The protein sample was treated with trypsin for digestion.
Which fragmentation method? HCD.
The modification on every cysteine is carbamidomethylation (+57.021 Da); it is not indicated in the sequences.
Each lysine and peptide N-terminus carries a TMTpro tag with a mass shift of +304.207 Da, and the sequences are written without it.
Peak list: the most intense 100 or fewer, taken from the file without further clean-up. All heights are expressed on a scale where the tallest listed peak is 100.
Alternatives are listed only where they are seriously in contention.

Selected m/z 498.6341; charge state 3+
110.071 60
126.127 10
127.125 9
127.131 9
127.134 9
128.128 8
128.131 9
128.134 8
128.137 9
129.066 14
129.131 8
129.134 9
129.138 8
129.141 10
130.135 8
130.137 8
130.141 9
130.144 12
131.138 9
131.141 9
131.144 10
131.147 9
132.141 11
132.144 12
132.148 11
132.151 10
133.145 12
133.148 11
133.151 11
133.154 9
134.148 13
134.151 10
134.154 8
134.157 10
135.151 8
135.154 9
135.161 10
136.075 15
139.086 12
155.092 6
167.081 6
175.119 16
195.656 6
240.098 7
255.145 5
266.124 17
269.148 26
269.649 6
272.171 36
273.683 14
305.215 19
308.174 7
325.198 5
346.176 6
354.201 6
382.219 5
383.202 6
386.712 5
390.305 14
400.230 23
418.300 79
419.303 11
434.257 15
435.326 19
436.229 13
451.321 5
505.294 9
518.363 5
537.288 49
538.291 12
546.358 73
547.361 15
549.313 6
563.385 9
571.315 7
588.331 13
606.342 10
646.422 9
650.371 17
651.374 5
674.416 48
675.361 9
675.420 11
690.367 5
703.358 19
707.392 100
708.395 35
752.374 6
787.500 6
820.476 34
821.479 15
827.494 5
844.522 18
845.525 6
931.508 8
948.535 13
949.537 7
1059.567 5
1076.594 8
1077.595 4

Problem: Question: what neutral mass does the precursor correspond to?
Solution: The m/z less the proton mass (1.00728), all multiplied by 3, is 1492.880 Da.

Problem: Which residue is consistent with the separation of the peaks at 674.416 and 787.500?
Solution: gap=113.084; residue=leucine or isoleucine (L/I); residue mass=113.084

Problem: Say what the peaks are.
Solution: 175.12 is y1, 272.17 is y2, 400.23 is y3, 537.29 is y4, 269.15 is y4(2+), 650.37 is y5, 707.39 is y6, 354.20 is y6(2+), 820.48 is y7, 948.54 is y8, 1076.59 is y9, 418.30 is b1, 546.36 is b2, 674.42 is b3, 787.50 is b4, 844.52 is b5, 255.15 is y2-17, 382.22 is y3-18, 383.20 is y3-17, 690.37 is y6-17, 931.51 is y8-17, 1059.57 is y9-17, 827.49 is b5-17, 390.31 is a1, 518.36 is a2, 646.42 is a3, 266.12 is int. HQ, 308.17 is int. GLH, 436.23 is int. GLHQ, 110.07 is imm H, 305.22 is tag ion, 126.13 is tag reporter, 127.13 is tag reporter, 127.13 is tag reporter, 127.13 is tag reporter, 128.13 is tag reporter, 128.13 is tag reporter, 128.13 is tag reporter, 128.14 is tag reporter, 129.13 is tag reporter, 129.13 is tag reporter, 129.14 is tag reporter, 129.14 is tag reporter, 130.14 is tag reporter, 130.14 is tag reporter, 130.14 is tag reporter, 130.14 is tag reporter, 131.14 is tag reporter, 131.14 is tag reporter, 131.14 is tag reporter, 131.15 is tag reporter, 132.14 is tag reporter, 132.14 is tag reporter, 132.15 is tag reporter, 132.15 is tag reporter, 133.15 is tag reporter, 133.15 is tag reporter, 133.15 is tag reporter, 133.15 is tag reporter, 134.15 is tag reporter, 134.15 is tag reporter, 134.15 is tag reporter, 134.16 is tag reporter, 135.15 is tag reporter, 135.15 is tag reporter, 135.16 is tag reporter, 269.65 is y4(2+)+i, 419.30 is b1+i, 538.29 is y4+i, 547.36 is b2+i, 651.37 is y5+i, 675.42 is b3+i, 708.40 is y6+i, 821.48 is y7+i, 845.53 is b5+i, 949.54 is y8+i, 1077.60 is y9+i

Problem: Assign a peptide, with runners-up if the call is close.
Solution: LQQLGLHQPR
Estimated probability: 0.99

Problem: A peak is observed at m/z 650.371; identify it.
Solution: It is y5 at m/z 650.371: the last 5 residues (LHQPR), charge 1+.

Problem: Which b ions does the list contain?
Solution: b1, b2, b3, b4 and b5.